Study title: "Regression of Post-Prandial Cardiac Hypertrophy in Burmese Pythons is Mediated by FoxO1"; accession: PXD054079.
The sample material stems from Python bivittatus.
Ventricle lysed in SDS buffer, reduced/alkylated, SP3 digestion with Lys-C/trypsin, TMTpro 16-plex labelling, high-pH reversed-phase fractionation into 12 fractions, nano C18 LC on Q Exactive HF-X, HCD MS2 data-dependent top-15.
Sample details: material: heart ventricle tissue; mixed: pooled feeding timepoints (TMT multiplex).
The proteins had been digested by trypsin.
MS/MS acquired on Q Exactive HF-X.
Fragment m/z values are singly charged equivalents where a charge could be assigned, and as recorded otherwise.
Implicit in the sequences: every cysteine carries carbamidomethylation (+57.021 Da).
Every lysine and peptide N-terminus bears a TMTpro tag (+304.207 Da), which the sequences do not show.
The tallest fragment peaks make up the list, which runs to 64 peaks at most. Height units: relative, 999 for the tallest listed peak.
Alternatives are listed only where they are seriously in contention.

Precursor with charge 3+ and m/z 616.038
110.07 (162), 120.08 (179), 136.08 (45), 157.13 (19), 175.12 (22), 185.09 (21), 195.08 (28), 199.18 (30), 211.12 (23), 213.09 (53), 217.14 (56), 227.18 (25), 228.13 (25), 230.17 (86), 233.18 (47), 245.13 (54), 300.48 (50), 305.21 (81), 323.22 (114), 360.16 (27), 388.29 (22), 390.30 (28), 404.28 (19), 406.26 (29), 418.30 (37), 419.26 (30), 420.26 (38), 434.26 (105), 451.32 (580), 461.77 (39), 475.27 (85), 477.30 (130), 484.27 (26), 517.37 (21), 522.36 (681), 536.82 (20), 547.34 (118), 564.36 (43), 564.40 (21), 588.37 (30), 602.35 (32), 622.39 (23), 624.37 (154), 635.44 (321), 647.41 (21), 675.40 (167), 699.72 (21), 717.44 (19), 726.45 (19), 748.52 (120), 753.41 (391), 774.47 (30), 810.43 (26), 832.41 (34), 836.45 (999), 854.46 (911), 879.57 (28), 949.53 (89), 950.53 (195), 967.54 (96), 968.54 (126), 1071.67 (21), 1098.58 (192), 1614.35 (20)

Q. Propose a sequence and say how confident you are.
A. TAFETIMLLAK
Match confidence: 0.99

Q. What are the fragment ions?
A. {"451.32": "y1 +K", "522.36": "y2 +A", "635.44": "y3 +L", "748.52": "y4 +L", "879.57": "y5 +M", "406.26": "b1 +T", "477.30": "b2 +A", "624.37": "b3 +F", "753.41": "b4 +E", "854.46": "b5 +T", "967.54": "b6 +I", "1098.58": "b7 +M", "836.45": "b5-H2O", "949.53": "b6-H2O", "199.18": "internal-LL-CO", "217.14": "internal-IM-CO", "227.18": "internal-LL", "245.13": "internal-IM", "120.08": "Imm-F", "305.21": "tag ion"}

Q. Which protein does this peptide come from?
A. GTP-binding protein 10 (GTPBP10, A0A9F2NVM4), residues 250 to 260.